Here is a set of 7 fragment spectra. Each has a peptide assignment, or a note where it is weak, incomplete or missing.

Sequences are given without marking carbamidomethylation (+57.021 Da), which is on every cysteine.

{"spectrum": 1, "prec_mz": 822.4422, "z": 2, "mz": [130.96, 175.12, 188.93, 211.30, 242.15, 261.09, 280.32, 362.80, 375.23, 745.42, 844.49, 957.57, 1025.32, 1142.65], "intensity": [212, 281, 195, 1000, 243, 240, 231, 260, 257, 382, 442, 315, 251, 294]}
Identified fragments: {"y1 +R": 175.12, "y3 +SL": 375.23, "y7": 745.42, "y8 +V": 844.49, "y9 +L": 957.57, "y11 +AN": 1142.65, "b3 +AAV": 242.15, "internal-EM": 261.09}
Sequences that fit:
1. AAVEMANLVAALDSLR (90%)

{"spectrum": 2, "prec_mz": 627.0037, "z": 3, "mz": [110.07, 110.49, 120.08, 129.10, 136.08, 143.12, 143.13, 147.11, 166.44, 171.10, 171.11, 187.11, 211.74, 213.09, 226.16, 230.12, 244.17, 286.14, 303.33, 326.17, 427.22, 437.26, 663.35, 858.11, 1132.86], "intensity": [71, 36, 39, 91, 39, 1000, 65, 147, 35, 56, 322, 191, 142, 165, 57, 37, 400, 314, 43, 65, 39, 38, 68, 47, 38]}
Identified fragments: {"y1 +K": 147.11, "y2 +P": 244.17, "b2 +GI": 171.11, "b3 +D": 286.14, "y1-H2O": 129.10, "y2-H2O": 226.16, "a2": 143.12, "internal-PD": 213.09, "internal-PDITHV": 663.35, "H immonium": 110.07, "F immonium": 120.08}
Sequences that fit:
1. GIDVPDITHVVNFDLPK (90%)

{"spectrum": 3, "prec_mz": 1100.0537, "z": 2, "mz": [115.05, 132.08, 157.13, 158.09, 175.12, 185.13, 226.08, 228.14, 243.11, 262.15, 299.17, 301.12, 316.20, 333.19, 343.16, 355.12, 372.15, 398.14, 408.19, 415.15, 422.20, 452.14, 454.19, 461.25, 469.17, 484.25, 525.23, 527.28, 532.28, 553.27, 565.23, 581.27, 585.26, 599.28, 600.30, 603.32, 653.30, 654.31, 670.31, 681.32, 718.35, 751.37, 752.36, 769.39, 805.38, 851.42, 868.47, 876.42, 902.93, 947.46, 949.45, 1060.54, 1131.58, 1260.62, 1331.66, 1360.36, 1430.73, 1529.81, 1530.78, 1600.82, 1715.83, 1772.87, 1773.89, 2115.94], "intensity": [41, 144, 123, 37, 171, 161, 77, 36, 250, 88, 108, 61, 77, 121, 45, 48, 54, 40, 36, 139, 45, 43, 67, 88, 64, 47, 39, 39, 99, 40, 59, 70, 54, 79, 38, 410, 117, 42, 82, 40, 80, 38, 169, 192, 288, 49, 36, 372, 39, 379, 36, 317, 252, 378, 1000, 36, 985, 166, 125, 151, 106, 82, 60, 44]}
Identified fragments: {"y1 +R": 175.12, "y2 +S": 262.15, "y3 +A": 333.19, "y4 +Q": 461.25, "y5 +A": 532.28, "y6 +A": 603.32, "y7 +D": 718.35, "y8 +S": 805.38, "y9 +A": 876.42, "y10 +A": 947.46, "y11 +L": 1060.54, "y12 +A": 1131.58, "y13 +E": 1260.62, "y14 +A": 1331.66, "y15 +V": 1430.73, "y16 +V": 1529.81, "y17 +A": 1600.82, "y19 +GD": 1772.87, "b2 +AL": 185.13, "b3 +N": 299.17, "b5 +QG": 484.25, "b6 +D": 599.28, "b7 +A": 670.31, "b8 +V": 769.39, "y1-NH3": 158.09, "b6-H2O": 581.27, "b7-NH3": 653.30, "b8-H2O": 751.37, "b8-NH3": 752.36, "b9-NH3": 851.42, "a2": 157.13, "internal-LN": 228.14, "internal-NQ": 243.11, "internal-QGD": 301.12, "internal-GDAV": 343.16, "internal-QGDA": 372.15}
Sequences that fit:
1. ALNQGDAVVAEALAASDAAQASR (99%)

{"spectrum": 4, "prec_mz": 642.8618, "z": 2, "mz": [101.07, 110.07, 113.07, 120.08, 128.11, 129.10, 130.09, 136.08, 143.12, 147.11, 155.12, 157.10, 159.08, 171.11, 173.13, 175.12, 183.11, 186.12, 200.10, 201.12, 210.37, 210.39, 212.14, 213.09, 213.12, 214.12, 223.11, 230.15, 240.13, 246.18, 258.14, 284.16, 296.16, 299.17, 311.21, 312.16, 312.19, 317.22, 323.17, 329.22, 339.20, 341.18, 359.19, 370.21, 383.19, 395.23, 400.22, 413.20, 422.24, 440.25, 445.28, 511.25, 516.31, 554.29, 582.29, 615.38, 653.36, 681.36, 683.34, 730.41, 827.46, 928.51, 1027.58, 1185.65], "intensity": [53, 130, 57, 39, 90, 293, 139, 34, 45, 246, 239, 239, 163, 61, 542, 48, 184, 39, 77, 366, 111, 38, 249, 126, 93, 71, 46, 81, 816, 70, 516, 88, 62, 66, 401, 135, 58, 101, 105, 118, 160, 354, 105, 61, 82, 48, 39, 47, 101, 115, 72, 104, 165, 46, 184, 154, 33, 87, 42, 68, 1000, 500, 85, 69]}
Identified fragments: {"y1 +K": 147.11, "y2 +V": 246.18, "y3 +A": 317.22, "y4 +Q": 445.28, "y5 +A": 516.31, "y6 +V": 615.38, "y7 +D": 730.41, "y8 +P": 827.46, "y9 +T": 928.51, "y10 +V": 1027.58, "y12 +GT": 1185.65, "b2 +VG": 157.10, "b3 +T": 258.14, "y1-NH3": 130.09, "b3-H2O": 240.13, "b4-H2O": 339.20, "b5-H2O": 440.25, "a2": 129.10, "a3": 230.15, "internal-VA-CO": 143.12, "internal-GT": 159.08, "internal-VA": 171.11, "internal-TV-CO": 173.13, "internal-TV-H2O": 183.11, "internal-AQ": 200.10, "internal-TV": 201.12, "internal-PD": 213.09, "internal-VAQ": 299.17, "internal-PDV": 312.16, "internal-GTVT": 359.19, "internal-VAQA": 370.21, "internal-PDVA": 383.19, "internal-VTPD": 413.20, "internal-PDVAQ": 511.25, "internal-PDVAQA": 582.29, "Q immonium": 101.07}
Sequences that fit:
1. VGTVTPDVAQAVK (99%)

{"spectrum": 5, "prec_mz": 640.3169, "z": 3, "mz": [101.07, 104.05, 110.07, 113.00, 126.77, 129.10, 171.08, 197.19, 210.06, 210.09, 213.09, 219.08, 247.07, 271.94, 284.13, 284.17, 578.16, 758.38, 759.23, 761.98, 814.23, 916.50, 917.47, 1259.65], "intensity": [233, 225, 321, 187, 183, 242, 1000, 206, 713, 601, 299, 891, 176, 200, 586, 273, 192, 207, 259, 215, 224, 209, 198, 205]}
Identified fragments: {"y2 +HK": 284.17, "y8": 916.50, "b2 +DM": 247.07, "y1-H2O": 129.10, "a2": 219.08, "internal-PDA": 284.13, "M immonium": 104.05, "H immonium": 110.07}
Sequences that fit:
1. DMGGVPDAIFVVDVGYHK (60%)
2. other (40%)

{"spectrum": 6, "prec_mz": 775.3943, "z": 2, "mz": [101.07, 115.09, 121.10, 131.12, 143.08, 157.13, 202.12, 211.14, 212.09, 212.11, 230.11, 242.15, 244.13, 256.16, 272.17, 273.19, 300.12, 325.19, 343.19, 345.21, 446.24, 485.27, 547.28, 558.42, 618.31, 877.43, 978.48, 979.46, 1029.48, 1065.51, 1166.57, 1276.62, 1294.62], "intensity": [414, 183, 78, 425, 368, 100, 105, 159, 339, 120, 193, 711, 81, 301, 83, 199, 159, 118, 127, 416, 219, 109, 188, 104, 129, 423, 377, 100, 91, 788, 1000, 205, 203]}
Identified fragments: {"y2 +RP": 272.17, "y4 +SS": 446.24, "y5 +T": 547.28, "y6 +A": 618.31, "y9 +TGT": 877.43, "y10 +T": 978.48, "y11 +S": 1065.51, "y12 +T": 1166.57, "y13 +Q": 1294.62, "b2 +AA": 143.08, "b3 +L": 256.16, "b5 +QT": 485.27, "y13-H2O": 1276.62, "a2": 115.09, "internal-QT-CO": 202.12, "internal-QT": 230.11, "internal-LQ": 242.15, "Q immonium": 101.07}
Sequences that fit:
1. AALQTSTTGTATSSRP (99%)

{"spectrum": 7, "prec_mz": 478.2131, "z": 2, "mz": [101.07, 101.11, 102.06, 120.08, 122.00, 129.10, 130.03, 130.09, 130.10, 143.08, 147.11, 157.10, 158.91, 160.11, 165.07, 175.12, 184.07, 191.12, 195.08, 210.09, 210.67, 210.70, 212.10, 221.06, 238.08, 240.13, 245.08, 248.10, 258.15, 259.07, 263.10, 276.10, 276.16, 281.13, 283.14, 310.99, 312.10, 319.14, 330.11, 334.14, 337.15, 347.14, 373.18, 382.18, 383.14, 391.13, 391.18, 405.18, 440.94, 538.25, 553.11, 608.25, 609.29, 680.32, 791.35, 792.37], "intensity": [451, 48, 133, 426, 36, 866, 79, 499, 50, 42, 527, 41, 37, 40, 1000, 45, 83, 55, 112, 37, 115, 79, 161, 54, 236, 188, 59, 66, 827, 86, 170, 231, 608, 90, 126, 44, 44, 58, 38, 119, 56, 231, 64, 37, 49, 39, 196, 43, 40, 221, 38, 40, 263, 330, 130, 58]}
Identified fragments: {"y1 +K": 147.11, "y2 +E": 276.16, "y3 +D": 391.18, "y4 +F": 538.25, "y5 +A": 609.29, "y6 +A": 680.32, "b2 +M(ox)Q": 276.10, "b3 +A": 347.14, "y1-H2O": 129.10, "y1-NH3": 130.09, "y2-H2O": 258.15, "y7-NH3": 791.35, "b2-CH4SO": 212.10, "b2-NH3": 259.07, "b3-CH4SO": 283.14, "b3-NH3": 330.11, "a2": 248.10, "a3": 319.14, "internal-AA": 143.08, "internal-DE": 245.08, "internal-FD": 263.10, "internal-AFD": 334.14, "internal-AAFD": 405.18, "Q immonium": 101.07, "K immonium": 101.11, "E immonium": 102.06, "F immonium": 120.08}
Sequences that fit:
1. M(ox)QAAFDEK (99%)

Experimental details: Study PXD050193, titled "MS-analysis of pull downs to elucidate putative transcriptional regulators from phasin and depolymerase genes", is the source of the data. The specimen is from Cupriavidus necator H16. Promoter pull-down assays with crude protein extracts of a Ralstonia eutropha (Cupriavidus necator) H16-derived PHA copolymer-producing strain were used to find putative transcriptional regulators of the phasin gene phaP1 and the depolymerase genes phaZ3 and phaZ5. Extracts came from the growth phase (24 h, basal PHA) and the PHA-accumulation phase (72 h) on canola oil. Protease for the digest: trypsin. Data were collected on Q Exactive HF. These are deconvoluted peaks, so an ion of higher charge, the precursor included, can appear at its 1+ m/z.